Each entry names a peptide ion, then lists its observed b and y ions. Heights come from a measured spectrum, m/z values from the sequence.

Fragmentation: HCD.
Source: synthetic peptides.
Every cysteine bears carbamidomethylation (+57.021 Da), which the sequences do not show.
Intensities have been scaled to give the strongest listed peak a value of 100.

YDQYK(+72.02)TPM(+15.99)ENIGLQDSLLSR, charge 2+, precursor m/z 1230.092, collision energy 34
175.119	61	y1
262.151	32	y2
279.098	24	b2
375.235	25	y3
407.156	93	b3
488.319	12	y4
570.219	20	b4
575.351	100	y5
690.378	15	y6
818.437	25	y7
931.521	17	y8
988.542	71	y9
1101.626	21	y10
1215.669	28	y11
1344.712	22	y12
1588.800	24	y14

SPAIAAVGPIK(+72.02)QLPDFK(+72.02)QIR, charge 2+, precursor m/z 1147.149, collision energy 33
175.119	21	y1
185.092	28	b2
256.129	100	b3
288.203	6	y2
369.213	32	b4
416.262	10	y3
440.250	42	b5
511.287	56	b6
539.319	10	b11^2
610.356	10	b7
616.378	9	y4
667.377	5	b8
763.446	70	y5
765.438	8	y11^2
878.473	3	y6
975.526	78	y7
1088.610	25	y8
1216.668	26	y9
1416.785	13	y10
1530.853	6	b15
1626.921	24	y12
1683.943	54	y13
1783.011	10	y14
1854.048	6	y15
1925.085	4	y16

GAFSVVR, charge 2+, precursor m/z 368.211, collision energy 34
129.066	16	b2
175.119	73	y1
274.187	15	y2
276.134	4	b3
373.256	26	y3
460.288	100	y4
607.356	39	y5

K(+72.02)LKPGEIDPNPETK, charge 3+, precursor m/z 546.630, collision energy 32
147.113	39	y1
237.632	2	y4^2
248.160	28	y2
270.181	1	b4^2
314.207	25	b2
343.179	48	y6^2
363.213	17	b6^2
377.203	5	y3
400.693	9	y7^2
419.755	9	b7^2
442.302	7	b3
474.256	68	y4
477.269	27	b8^2
539.355	1	b4
582.817	3	b10^2
588.299	16	y5
596.377	3	b5
662.841	3	y12^2
685.352	100	y6
719.383	3	y13^2
725.419	66	b6
746.388	1	b13^2
800.378	25	y7
838.503	8	b7
913.463	2	y8
953.530	22	b8
1099.527	1	y10
1164.626	2	b10
1196.579	1	y11

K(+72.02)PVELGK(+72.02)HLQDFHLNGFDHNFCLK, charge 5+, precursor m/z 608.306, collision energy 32
147.113	60	y1
260.197	8	y2
263.647	4	b4^2
298.176	16	b2
397.245	21	b3
501.238	9	y12^3
517.287	15	b8^2
526.287	13	b4
558.626	1	b13^3
573.830	1	b9^2
631.290	4	y15^3
634.335	6	b15^3
637.859	15	b10^2
639.371	3	b5
653.343	7	b16^3
695.372	100	b11^2
740.708	15	b18^3
768.906	5	b12^2
800.383	14	y19^3
818.398	1	y6
824.888	6	y13^2
837.436	7	b13^2
873.431	19	b21^3
896.509	8	b7
933.425	8	y7
946.466	3	y23^3
1110.558	5	b18^2
1137.515	2	y9
1146.652	1	b9
1536.806	1	b12

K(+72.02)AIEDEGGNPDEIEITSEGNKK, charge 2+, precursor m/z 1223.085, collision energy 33
272.160	100	b2
385.245	78	b3
446.272	33	y4
662.347	32	y6
763.394	40	y7
876.479	33	y8
1005.521	24	y9
1459.728	41	y13

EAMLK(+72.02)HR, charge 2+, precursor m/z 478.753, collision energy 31
175.119	49	y1
201.087	51	b2
312.178	62	y2
313.193	38	y4^2
332.127	19	b3
378.713	44	y5^2
512.294	100	y3
625.378	73	y4
645.328	1	b5
756.419	48	y5
782.387	3	b6
827.456	11	y6

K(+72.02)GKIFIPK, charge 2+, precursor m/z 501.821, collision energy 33
147.113	37	y1
244.166	100	y2
258.145	47	b2
357.250	3	y3
386.240	7	b3
499.324	19	b4
646.392	35	b5
759.476	47	b6